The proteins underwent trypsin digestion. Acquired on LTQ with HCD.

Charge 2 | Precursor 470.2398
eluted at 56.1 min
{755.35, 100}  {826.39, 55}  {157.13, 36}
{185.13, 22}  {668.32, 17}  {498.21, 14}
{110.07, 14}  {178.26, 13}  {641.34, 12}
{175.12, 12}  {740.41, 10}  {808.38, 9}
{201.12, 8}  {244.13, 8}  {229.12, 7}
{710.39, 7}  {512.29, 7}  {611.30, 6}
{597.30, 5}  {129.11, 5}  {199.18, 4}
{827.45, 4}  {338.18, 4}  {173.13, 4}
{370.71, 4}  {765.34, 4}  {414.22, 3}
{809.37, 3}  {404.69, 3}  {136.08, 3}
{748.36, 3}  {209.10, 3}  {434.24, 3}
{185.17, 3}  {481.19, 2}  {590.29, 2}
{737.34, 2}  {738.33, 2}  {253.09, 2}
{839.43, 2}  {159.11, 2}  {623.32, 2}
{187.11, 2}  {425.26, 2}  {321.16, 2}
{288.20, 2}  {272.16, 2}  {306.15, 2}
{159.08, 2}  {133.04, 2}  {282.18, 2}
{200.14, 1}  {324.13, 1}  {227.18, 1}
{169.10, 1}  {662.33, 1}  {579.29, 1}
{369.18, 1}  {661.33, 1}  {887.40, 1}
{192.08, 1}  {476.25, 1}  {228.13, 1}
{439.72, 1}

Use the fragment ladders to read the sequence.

A precursor at m/z 470.2398 with charge 2+ means a neutral mass of 938.465 Da.

y series, C-terminal end first, starting from the mass of water plus a proton (19.018):
y1 175.12: +156.10 = R
y2 338.18: +163.06 = Y
y3 498.21: +160.03 = C(+57.02)
y4 611.30: +113.09 = L/I
y5 668.32: +57.02 = G
y6 755.35: +87.03 = S
y7 826.39: +71.04 = A
From the last y ion up to MH+: 113.08 = L/I

b series, read from the N-terminus, beginning at a proton (1.007):
b2 185.13: +184.12 = a gap consistent with A + L/I
b3 272.16: +87.03 = S

Peptide match IASGLC[+57.0215]YR; calc. mass 938.464 Da. These steps cannot tell L from I.

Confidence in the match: 0.99
What each peak is:
755.35,y6
826.39,y7
157.13,a2
185.13,b2
668.32,y5
498.21,y3
175.12,y1
808.38,y7-H2O
611.30,y4
338.18,y2
809.37,y7-NH3
404.69,y7-H2O++
136.08,imm. Y
481.19,y3-NH3
737.34,y6-H2O
738.33,y6-NH3
321.16,y2-NH3
272.16,b3
306.15,y4++
159.08,int. AS
133.04,imm. C(cam)
369.18,y6-H2O++